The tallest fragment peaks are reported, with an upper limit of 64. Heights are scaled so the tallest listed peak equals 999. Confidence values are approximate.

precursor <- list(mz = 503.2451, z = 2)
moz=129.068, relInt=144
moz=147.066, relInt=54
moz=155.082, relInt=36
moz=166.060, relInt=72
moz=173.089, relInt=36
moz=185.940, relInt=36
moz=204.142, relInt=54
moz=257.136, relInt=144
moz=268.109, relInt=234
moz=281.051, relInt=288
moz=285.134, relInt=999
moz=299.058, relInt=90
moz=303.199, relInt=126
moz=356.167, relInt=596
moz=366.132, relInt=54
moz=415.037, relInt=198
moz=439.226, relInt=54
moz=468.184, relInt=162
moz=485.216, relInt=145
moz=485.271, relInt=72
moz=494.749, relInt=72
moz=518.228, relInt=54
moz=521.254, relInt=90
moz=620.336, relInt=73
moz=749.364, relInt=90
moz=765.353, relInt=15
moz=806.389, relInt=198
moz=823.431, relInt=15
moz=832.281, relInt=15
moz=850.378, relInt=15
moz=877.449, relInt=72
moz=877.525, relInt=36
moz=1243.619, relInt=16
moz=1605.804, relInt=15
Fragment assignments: 521.254 (y5); 620.336 (y6 +V); 749.364 (y7 +E); 806.389 (y8 +G); 129.068 (b2 +GA)
Peptide matches:
* GAAGEVSESAK - probable
PTMs: none | Chemical formula: C40H68N12O18 | Calculated mass: 1004.4775 Da | Cleavages seen: 5 of 10 | Precursor neutral mass: 1004.476 Da

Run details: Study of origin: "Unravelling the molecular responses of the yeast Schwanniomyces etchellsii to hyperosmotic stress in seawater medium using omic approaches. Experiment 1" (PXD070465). Experimental condition: organism: Schwanniomyces etchellsii; strain: CECT 11406; material: yeast cells. Digested with trypsin. Mass spectrometer: TripleTOF 6600+.